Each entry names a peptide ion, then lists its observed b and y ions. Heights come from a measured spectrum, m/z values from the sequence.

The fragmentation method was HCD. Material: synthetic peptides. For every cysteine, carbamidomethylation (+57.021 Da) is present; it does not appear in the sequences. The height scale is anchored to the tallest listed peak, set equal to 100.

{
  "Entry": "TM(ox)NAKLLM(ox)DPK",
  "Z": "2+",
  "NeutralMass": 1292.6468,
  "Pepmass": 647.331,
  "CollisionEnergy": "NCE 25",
  "masses": [147.113,244.166,249.090,359.193,363.133,434.170,506.228,523.289,562.265,596.807,619.312,675.349,732.396,788.433,860.491,931.528,935.469,1045.571,1050.496],
  "heights": [3,100,5,2,2,6,2,6,2,3,5,3,6,2,7,2,2,7,62],
  "ann": ["y1","y2","b2","y3","b3","b4","y4","y9++","b5","y10++","y5","b6","y6","b7","y7","y8","b8","y9","b9"]
}

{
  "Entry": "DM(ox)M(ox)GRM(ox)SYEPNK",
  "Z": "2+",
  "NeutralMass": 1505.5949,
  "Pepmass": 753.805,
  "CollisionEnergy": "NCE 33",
  "masses": [147.113,261.156,263.070,358.208,429.151,487.251,510.683,549.256,575.204,650.314,696.291,737.346,857.295,1020.358,1097.504,1149.401,1360.497],
  "heights": [11,13,5,100,1,5,1,1,4,2,9,2,2,4,1,21,1],
  "ann": ["y1","y2","b2","y3","b7++","y4","b8++","y9++","b9++","y5","y11++","y6","b7","b8","y9","b9","b11"]
}

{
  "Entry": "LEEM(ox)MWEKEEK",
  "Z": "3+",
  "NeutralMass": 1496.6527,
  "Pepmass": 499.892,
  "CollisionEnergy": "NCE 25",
  "masses": [147.113,243.134,276.155,372.177,405.198,424.711,490.231,533.293,563.749,611.760,628.270,650.252,662.336,692.792,848.415,979.455],
  "heights": [7,28,9,1,2,2,4,5,13,3,100,1,6,97,4,5],
  "ann": ["y1","b2","y2","b3","y3","y6++","y7++","y4","y8++","b9++","y9++","b5","y5","y10++","y6","y7"]
}

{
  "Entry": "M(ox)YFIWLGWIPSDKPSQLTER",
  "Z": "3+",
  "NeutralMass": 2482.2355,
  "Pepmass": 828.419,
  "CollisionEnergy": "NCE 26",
  "masses": [175.119,311.106,458.174,479.769,518.293,571.258,580.799,629.325,685.867,757.338,778.907,807.418,830.437,863.960,870.422,927.443,956.999,958.532,1013.541,1073.559,1087.076,1113.523,1160.591,1168.607,1226.607,1257.643,1370.727,1613.828],
  "heights": [3,39,61,4,1,16,2,54,11,10,7,100,14,39,9,4,82,8,49,2,48,4,3,6,3,46,3,2],
  "ann": ["y1","b2","b3","y8++","y4","b4","y10++","y11++","y12++","b5","y13++","y14++","y7","y15++","b6","b7","y16++","y8","y17++","y9","y18++","b8","y10","y19++","b9","y11","y12","y14"]
}

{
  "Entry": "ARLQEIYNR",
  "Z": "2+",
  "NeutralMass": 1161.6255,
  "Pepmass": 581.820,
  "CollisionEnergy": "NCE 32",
  "masses": [175.119,228.146,289.162,341.230,452.225,468.251,469.288,546.301,565.309,598.331,694.352,711.415,822.410,874.478,935.495,988.521],
  "heights": [94,31,14,11,31,7,14,11,75,94,70,76,71,47,100,64],
  "ann": ["y1","b2","y2","b3","y3","y7++","b4","y8++","y4","b5","y5","b6","y6","b7","y7","b8"]
}

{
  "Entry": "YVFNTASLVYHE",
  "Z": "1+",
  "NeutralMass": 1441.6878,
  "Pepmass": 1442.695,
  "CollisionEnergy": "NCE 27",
  "masses": [263.139,285.119,448.183,547.251,625.298,660.335,696.335,747.367,783.367,818.404,896.451,919.452,995.520,1033.495,1158.583,1180.563,1295.642],
  "heights": [5,42,63,75,16,34,19,82,20,33,46,22,80,22,45,41,100],
  "ann": ["b2","y2","y3","y4","b5","y5","b6","y6","b7","y7","b8","y8","b9","y9","b10","y10","b11"]
}

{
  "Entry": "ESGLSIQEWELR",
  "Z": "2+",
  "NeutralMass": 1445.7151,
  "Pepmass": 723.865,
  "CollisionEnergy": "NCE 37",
  "masses": [175.119,217.082,274.103,288.203,387.187,417.246,474.219,587.304,603.325,715.362,732.367,844.405,860.426,973.510,1060.542,1173.626,1230.648,1317.680],
  "heights": [42,8,32,57,3,18,2,2,53,5,41,8,82,44,100,5,12,2],
  "ann": ["y1","b2","b3","y2","b4","y3","b5","b6","y4","b7","y5","b8","y6","y7","y8","y9","y10","y11"]
}

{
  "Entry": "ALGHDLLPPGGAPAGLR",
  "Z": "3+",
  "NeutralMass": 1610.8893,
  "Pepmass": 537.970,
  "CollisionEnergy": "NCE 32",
  "masses": [175.119,257.161,345.224,379.209,398.227,409.232,416.262,446.754,494.236,513.314,514.780,584.352,607.320,641.373,698.394,720.404,795.447,817.457,892.500,1028.552],
  "heights": [4,16,3,2,37,6,5,100,9,35,1,3,34,9,32,62,77,2,4,1],
  "ann": ["y1","y5++","y3","b4","y9++","b8++","y4","y10++","b5","y5","b11++","y6","b6","y7","y8","b7","y9","b8","y10","b11"]
}

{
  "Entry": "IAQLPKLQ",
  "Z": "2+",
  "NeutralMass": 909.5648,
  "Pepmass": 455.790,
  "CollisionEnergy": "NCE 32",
  "masses": [147.076,185.128,243.158,260.160,313.187,388.255,485.308,598.392,651.419,726.451,797.488],
  "heights": [17,22,11,15,25,11,100,26,3,6,8],
  "ann": ["y1","b2","y4++","y2","b3","y3","y4","y5","b6","y6","y7"]
}

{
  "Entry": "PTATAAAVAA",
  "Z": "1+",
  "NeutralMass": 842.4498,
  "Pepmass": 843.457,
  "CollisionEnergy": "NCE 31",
  "masses": [199.108,270.145,371.193,442.230,513.267,584.304,683.372,754.409],
  "heights": [18,46,39,44,70,100,34,11],
  "ann": ["b2","b3","b4","b5","b6","b7","b8","b9"]
}